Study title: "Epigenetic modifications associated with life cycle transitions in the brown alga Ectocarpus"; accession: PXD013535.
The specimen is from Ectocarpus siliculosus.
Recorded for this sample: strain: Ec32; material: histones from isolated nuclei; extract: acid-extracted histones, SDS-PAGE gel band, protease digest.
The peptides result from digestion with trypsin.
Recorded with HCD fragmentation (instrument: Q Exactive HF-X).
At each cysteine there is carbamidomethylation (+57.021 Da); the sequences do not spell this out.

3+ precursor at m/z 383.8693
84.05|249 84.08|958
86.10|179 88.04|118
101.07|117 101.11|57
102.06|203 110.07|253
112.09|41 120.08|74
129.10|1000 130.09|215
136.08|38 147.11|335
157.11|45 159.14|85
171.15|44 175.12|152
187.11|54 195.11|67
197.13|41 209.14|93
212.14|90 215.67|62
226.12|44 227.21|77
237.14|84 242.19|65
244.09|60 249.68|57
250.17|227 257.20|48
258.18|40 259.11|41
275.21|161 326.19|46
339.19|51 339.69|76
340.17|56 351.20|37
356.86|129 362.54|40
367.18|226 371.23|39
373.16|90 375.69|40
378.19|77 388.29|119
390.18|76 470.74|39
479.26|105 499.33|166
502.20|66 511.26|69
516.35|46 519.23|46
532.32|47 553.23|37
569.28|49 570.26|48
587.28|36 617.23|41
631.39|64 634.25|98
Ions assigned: [(147.11, "y1"), (275.21, "y2"), (388.29, "y3"), (516.35, "y4"), (511.26, "y8(2+)"), (390.18, "b3"), (519.23, "b4"), (634.25, "b5"), (129.10, "y1-H2O"), (130.09, "y1-NH3"), (257.20, "y2-H2O"), (258.18, "y2-NH3"), (499.33, "y4-NH3"), (250.17, "y4-NH3(2+)"), (479.26, "y8-CH4SO(2+)"), (212.14, "b2-CH4SO"), (259.11, "b2-NH3"), (326.19, "b3-CH4SO"), (373.16, "b3-NH3"), (502.20, "b4-NH3"), (570.26, "b5-CH4SO"), (617.23, "b5-NH3"), (101.11, "a1"), (362.54, "precursor-CH4SO(3+)"), (378.19, "precursor-NH3(3+)"), (84.05, "Imm-E-H2O"), (84.08, "Imm-K-NH3"), (86.10, "Imm-L/I"), (88.04, "Imm-D"), (101.07, "Imm-Q"), (102.06, "Imm-E")]
Top hit: KM[+15.9949]NEDQLKK
Certainty: 0.99
Runners-up: -
Modified residues: oxidation on M2; Elemental formula: C47H84N14O17S; Monoisotopic mass: 1148.5860 Da; Matched intensity: 69%; Backbone bonds with an ion: 7 of 8; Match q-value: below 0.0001; Organism: Ectocarpus siliculosus